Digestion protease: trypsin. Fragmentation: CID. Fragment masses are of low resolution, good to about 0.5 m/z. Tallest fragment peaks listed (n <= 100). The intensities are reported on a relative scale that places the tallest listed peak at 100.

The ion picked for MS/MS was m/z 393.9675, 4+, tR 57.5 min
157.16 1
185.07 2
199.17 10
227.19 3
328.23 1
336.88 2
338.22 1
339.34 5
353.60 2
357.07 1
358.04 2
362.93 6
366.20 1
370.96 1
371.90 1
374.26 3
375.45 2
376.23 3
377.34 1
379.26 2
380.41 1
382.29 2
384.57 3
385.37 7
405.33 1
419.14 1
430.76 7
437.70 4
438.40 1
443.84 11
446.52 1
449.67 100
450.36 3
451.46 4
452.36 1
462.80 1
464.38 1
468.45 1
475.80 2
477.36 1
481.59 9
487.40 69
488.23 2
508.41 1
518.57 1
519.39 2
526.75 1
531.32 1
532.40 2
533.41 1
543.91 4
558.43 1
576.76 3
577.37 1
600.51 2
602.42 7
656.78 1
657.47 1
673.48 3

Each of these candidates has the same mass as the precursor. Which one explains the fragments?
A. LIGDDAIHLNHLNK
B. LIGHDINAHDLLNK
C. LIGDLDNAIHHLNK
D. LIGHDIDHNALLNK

Best fit: D
Matches (b and y ions) = 12 for A, 19 for B, 11 for C and 23 for D.

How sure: confident
Interpreted peaks: 449.67 = y_12(3+), 487.40 = y_4, 443.84 = y_12-H2O(3+), 199.17 = a_2, 481.59 = y_13-H2O(3+), 451.46 = b_8(2+), 543.91 = b_10(2+), 227.19 = b_2, 576.76 = y_10(2+), 374.26 = y_3, 600.51 = b_11(2+), 519.39 = y_9(2+), 488.23 = y_4+i